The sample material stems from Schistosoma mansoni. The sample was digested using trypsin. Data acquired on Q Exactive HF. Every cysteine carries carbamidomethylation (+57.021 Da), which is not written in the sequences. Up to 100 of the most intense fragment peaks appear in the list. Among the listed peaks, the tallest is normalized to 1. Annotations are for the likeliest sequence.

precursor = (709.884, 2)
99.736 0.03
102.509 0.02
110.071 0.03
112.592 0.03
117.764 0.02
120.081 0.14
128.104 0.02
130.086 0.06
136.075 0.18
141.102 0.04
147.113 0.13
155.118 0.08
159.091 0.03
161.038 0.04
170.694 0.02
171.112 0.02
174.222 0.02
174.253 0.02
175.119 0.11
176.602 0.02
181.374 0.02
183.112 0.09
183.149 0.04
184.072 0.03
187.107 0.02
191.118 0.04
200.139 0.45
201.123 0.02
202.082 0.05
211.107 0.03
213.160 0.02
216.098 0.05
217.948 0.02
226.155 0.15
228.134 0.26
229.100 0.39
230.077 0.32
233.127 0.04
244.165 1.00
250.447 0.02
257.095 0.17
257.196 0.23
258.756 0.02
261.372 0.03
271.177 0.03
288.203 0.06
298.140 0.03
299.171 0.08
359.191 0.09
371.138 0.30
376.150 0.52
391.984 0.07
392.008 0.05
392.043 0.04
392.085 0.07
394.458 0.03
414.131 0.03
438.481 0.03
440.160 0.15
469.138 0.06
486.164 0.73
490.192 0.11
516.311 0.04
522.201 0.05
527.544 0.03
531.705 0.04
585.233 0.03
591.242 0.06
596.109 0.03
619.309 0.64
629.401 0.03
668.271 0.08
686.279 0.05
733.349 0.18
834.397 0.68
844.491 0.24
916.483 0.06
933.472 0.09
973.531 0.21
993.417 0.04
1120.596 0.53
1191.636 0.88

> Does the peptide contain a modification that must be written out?
No modification to report.

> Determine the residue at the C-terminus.
R, arginine.

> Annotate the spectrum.
175.12 -> y1 +R; 288.20 -> y2 +L; 516.31 -> y4 +VE; 629.40 -> y5 +L; 844.49 -> y7 +SQ; 973.53 -> y8 +E; 1120.60 -> y9 +F; 1191.64 -> y10 +A; 228.13 -> b2 +NI; 299.17 -> b3 +A; 211.11 -> b2-NH3; 200.14 -> a2; 271.18 -> a3; 120.08 -> immonium F

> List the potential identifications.
NIAFESQLVELR
Certainty: secure, 99%

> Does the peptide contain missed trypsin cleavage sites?
No missed sites.

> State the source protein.
COP9 signalosome complex subunit 4 (G4LX41), residues 95 to 106.